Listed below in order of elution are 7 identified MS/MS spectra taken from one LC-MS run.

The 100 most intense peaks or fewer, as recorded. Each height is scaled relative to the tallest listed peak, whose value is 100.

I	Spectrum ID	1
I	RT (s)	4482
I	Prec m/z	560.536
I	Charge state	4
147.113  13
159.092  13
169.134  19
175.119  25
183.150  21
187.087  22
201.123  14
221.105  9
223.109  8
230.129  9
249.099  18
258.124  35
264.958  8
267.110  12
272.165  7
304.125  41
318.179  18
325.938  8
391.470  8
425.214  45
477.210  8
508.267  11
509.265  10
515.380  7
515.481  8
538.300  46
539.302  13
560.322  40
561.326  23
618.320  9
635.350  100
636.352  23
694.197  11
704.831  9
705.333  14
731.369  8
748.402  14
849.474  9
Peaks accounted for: 159.092 is W immonium | 175.119 is y1 | 201.123 is internal-LS | 230.129 is a2 | 258.124 is b2 | 318.179 is y5²⁺ | 425.214 is y3 | 538.300 is y4 | 539.302 is y4 13C | 618.320 is y5-NH3 | 635.350 is y5 | 636.352 is y5 13C | 704.831 is b12²⁺ | 705.333 is b12²⁺ 13C
Rank 1: AWFSWLHHSQAGPVPLSYR 90%
Molecular formula: C107H147N29O25 | Theoretical neutral mass: 2238.1123 Da | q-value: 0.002 | Measured neutral mass: 2238.115 Da | Residues the ladder does not order: A1-W2, F3-G12, P13-V14, S17-Y18

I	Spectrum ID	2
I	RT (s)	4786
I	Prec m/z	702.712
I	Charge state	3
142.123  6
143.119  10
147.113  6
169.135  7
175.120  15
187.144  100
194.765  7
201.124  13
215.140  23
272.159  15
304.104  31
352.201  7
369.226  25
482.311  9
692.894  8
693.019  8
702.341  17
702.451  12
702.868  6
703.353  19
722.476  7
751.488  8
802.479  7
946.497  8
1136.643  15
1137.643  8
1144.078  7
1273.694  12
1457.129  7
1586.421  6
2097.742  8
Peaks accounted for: 175.120 is y1 | 187.144 is a2 | 215.140 is b2 | 272.159 is b3 | 352.201 is y3-NH3 | 369.226 is y3 | 482.311 is y4 | 751.488 is y7 | 946.497 is y18²⁺ | 1136.643 is y11 | 1137.643 is y11 13C | 1273.694 is y12
Rank 1: TIGVMTMVHGDNVGLVLPPR 90%
Molecular formula: C92H156N26O26S2 | Theoretical neutral mass: 2105.1126 Da | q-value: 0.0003 | Measured neutral mass: 2105.114 Da | Residues the ladder does not order: T1-I2, V4-V8, G10-V13, G14-V16

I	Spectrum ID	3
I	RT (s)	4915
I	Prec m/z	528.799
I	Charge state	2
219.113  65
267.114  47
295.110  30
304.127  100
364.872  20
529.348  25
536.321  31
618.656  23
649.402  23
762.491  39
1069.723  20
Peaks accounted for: 267.114 is a2 | 295.110 is b2 | 536.321 is y4 | 649.402 is y5 | 762.491 is y6
Rank 1: YMIILFTR 90%
Molecular formula: C51H81N11O11S | Theoretical neutral mass: 1055.5838 Da | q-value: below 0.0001 | Measured neutral mass: 1055.583 Da | Residues the ladder does not order: Y1-M2, L5-R8

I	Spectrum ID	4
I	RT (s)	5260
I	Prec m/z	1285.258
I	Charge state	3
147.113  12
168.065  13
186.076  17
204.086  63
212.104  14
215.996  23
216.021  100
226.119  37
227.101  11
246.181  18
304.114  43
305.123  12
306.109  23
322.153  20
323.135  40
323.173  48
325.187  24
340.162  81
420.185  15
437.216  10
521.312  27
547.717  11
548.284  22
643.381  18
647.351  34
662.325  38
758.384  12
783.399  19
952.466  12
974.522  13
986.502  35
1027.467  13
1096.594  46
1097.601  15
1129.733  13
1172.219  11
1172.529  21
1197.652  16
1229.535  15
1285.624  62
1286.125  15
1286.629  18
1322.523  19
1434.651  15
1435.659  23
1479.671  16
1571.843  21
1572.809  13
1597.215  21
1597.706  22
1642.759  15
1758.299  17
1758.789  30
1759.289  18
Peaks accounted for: 147.113 is y1 | 212.104 is b2 | 246.181 is y2 | 322.153 is b3-H2O | 323.135 is b3-NH3 | 323.173 is internal-PQP | 325.187 is internal-PQV | 340.162 is b3 | 420.185 is b4-NH3 | 437.216 is b4 | 521.312 is y4 | 548.284 is internal-PQPPQ | 647.351 is internal-PPQPQV | 662.325 is b6 | 783.399 is y6 | 986.502 is b9 | 1027.467 is y8 | 1229.535 is y10 | 1434.651 is y25²⁺ | 1479.671 is y12 | 1642.759 is y13
Rank 1: NPQPPQPQVPETPWADEGGSVYHLSDEDFDQFVK 90%
Molecular formula: C173H245N43O58 | Theoretical neutral mass: 3852.7544 Da | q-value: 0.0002 | Measured neutral mass: 3852.752 Da | Residues the ladder does not order: N1-P2, P5-Q6, P7-V9, P10-V21, H23-L24, S25-D26, E27-D28, F29-D30, Q31-F32

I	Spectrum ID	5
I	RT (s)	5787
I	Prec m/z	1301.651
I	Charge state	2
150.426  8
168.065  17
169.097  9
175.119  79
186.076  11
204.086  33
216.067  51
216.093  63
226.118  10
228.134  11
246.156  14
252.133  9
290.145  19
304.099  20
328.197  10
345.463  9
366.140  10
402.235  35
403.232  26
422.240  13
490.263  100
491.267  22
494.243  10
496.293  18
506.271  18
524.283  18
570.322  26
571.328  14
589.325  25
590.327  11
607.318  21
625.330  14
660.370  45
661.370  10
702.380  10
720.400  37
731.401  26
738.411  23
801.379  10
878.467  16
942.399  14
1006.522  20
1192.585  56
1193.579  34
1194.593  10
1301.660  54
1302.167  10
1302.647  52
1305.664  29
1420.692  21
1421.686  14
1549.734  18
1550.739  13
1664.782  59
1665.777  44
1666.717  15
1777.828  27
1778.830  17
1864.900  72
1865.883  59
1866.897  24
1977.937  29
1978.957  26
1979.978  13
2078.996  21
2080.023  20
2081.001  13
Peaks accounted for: 169.097 is internal-PA | 175.119 is y1 | 226.118 is internal-AGP | 228.134 is b3 | 290.145 is y2 | 403.232 is y3 | 490.263 is y4 | 491.267 is y4 13C | 506.271 is b7-H2O | 524.283 is b7 | 589.325 is y5 | 590.327 is y5 13C | 607.318 is b8-H2O | 625.330 is b8 | 660.370 is y6 | 661.370 is y6 13C | 720.400 is b9-H2O | 731.401 is y7 | 738.411 is b9 | 878.467 is y8 | 1006.522 is y9 | 1192.585 is y11 | 1193.579 is y11 13C | 1305.664 is y12 | 1420.692 is y13 | 1421.686 is y13 13C | 1549.734 is y14 | 1550.739 is y14 13C | 1664.782 is y15 | 1665.777 is y15 13C | 1777.828 is y16 | 1778.830 is y16 13C | 1864.900 is y17 | 1977.937 is y18 | 1978.957 is y18 13C | 2078.996 is y19
Rank 1: LGGAGPATLSIDEDIGEQFAAVSIDR 99%
Molecular formula: C112H180N30O41 | Theoretical neutral mass: 2601.2922 Da | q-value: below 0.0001 | Measured neutral mass: 2601.287 Da | Residues the ladder does not order: L1-G3, A4-A7, G16-E17

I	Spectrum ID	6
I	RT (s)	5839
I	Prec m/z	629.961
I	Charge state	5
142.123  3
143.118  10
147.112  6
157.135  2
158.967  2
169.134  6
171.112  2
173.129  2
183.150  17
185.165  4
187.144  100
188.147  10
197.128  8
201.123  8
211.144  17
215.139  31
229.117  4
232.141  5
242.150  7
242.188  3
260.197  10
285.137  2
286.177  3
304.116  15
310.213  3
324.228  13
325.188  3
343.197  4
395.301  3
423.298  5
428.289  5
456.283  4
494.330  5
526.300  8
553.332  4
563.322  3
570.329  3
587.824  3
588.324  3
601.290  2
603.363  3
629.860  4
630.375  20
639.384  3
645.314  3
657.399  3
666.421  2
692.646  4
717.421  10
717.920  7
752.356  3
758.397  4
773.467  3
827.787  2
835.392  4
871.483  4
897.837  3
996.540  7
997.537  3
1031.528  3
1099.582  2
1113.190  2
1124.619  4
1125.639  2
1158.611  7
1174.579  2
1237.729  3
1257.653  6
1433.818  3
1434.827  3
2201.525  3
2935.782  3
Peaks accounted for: 143.118 is internal-GL-CO | 147.112 is y1 | 171.112 is internal-GL | 183.150 is internal-LP-CO | 187.144 is a2 | 188.147 is a2 13C | 197.128 is b2-H2O | 201.123 is internal-EV-CO | 211.144 is internal-LP | 215.139 is b2 | 229.117 is internal-EV | 242.150 is internal-LAG | 242.188 is y2-H2O | 260.197 is y2 | 286.177 is b3 | 310.213 is internal-PVL | 324.228 is internal-LPL | 325.188 is b4-H2O | 343.197 is b4 | 423.298 is internal-PLLV | 428.289 is a5 | 456.283 is b5 | 494.330 is internal-PLLVA | 526.300 is y4 | 553.332 is b6 | 639.384 is y5 | 657.399 is internal-PLLVAY | 666.421 is b7 | 717.421 is y12²⁺ | 717.920 is y12²⁺ 13C | 996.540 is y8 | 997.537 is y8 13C | 1124.619 is y9 | 1237.729 is y10 | 1433.818 is y12 | 1434.827 is y12 13C
Rank 1: TLAGLPLLVAYKEDEVPVLKDELIHELK 99%
Molecular formula: C146H241N33O43 | Theoretical neutral mass: 3144.7686 Da | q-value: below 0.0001 | Measured neutral mass: 3144.769 Da | Residues the ladder does not order: T1-L2, L8-V16, P17-V18, D21-L23, H25-E26
Another precursor seems to contribute: VNFHFILFNNVDGHLYELDGR, charge 4, m/z 630.57; its peaks: 232.141 is y2 | 645.314 is b5 | 752.356 is y6 | 758.397 is b6 | 871.483 is b7

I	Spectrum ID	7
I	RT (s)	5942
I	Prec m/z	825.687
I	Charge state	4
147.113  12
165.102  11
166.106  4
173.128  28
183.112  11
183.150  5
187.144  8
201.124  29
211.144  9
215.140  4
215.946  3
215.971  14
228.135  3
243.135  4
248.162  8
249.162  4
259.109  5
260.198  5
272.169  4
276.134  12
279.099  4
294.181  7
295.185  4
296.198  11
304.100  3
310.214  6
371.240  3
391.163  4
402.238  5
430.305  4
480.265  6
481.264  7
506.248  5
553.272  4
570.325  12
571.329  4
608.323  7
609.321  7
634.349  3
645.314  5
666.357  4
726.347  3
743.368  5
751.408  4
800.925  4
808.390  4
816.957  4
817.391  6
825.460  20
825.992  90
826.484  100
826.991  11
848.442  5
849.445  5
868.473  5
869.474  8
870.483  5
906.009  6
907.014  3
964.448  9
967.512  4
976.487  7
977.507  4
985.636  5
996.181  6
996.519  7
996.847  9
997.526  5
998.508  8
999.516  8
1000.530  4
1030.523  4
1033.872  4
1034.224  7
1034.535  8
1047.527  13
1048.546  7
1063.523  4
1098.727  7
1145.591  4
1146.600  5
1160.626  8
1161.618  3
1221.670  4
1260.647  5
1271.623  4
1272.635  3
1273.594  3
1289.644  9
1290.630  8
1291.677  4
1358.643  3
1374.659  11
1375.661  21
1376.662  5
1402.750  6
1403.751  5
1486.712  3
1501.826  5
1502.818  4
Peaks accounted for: 147.113 is y1 | 173.128 is a2 | 183.112 is b2-H2O | 201.124 is b2 | 248.162 is y2 | 296.198 is b3-H2O | 310.214 is internal-PLV | 506.248 is y4 | 634.349 is y5 | 751.408 is y13²⁺ | 800.925 is y29⁴⁺ | 848.442 is y7 | 849.445 is y7 13C | 906.009 is y16²⁺ | 976.487 is y8 | 996.181 is y27³⁺ | 996.519 is y27³⁺ 13C | 996.847 is y27³⁺ 13C2 | 1030.523 is y9-NH3 | 1033.872 is y28³⁺ | 1047.527 is y9 | 1160.626 is y10 | 1271.623 is y11-H2O | 1272.635 is y11-H2O 13C | 1289.644 is y11 | 1291.677 is y23-H2O²⁺ | 1402.750 is y12 | 1403.751 is y12 13C | 1501.826 is y13 | 1502.818 is y13 13C
Rank 1: VTLSALDTHESSFTPLVVIELAQDVKEETK 99%
Molecular formula: C146H239N35O51 | Theoretical neutral mass: 3298.7184 Da | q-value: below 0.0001 | Measured neutral mass: 3298.719 Da | Residues the ladder does not order: S4-T14, P15-V17, D24-V25
Another precursor seems to contribute: FQDNFEFIQWFK, charge 2, m/z 824.89; its peaks: 276.134 is b2 | 294.181 is y2 | 391.163 is b3 | 480.265 is y3 | 608.323 is y4 | 868.473 is y6

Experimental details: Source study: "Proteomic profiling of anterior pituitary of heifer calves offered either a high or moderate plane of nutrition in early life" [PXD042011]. The material is from Bos taurus. Conditions of this sample: material: anterior pituitary; time: 21 weeks of age. Proteolysis was carried out with trypsin. Which instrument and fragmentation? Q Exactive HF and HCD.